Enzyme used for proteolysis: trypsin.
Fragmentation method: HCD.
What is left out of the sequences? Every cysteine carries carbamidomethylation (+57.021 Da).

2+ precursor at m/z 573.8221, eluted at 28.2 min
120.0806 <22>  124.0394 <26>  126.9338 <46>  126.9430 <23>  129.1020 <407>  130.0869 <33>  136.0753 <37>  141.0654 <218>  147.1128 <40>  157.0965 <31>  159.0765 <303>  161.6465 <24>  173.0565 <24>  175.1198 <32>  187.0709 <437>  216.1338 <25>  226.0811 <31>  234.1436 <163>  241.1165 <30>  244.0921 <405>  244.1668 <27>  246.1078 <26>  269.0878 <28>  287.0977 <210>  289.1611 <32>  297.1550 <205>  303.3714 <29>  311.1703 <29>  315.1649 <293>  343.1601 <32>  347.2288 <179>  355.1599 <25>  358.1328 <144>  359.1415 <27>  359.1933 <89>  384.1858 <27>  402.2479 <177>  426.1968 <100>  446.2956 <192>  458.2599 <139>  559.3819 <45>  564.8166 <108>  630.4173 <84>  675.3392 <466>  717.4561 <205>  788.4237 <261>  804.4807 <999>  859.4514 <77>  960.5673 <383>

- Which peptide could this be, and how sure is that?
  GEGVSSAIVLSK
Confidence: 99%

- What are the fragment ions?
  147.1128 = y1; 234.1436 = y2; 347.2288 = y3; 446.2956 = y4; 559.3819 = y5; 630.4173 = y6; 717.4561 = y7; 804.4807 = y8; 960.5673 = y10; 187.0709 = b2; 244.0921 = b3; 343.1601 = b4; 129.1020 = y1-H2O; 130.0869 = y1-NH3; 216.1338 = y2-H2O; 226.0811 = b3-H2O; 159.0765 = a2; 315.1649 = a4; 564.8166 = prec-H2O^2; 157.0965 = internal GV; 246.1078 = internal SSA; 359.1933 = internal SSAI

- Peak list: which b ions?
  b2, b3 and b4.

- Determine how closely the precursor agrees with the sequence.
  Error +0.4 ppm vs. calculated m/z 573.8219.

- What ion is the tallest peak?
  The peak at m/z 804.4807 belongs to y8, i.e. the last 8 residues (SSAIVLSK), charge 1+.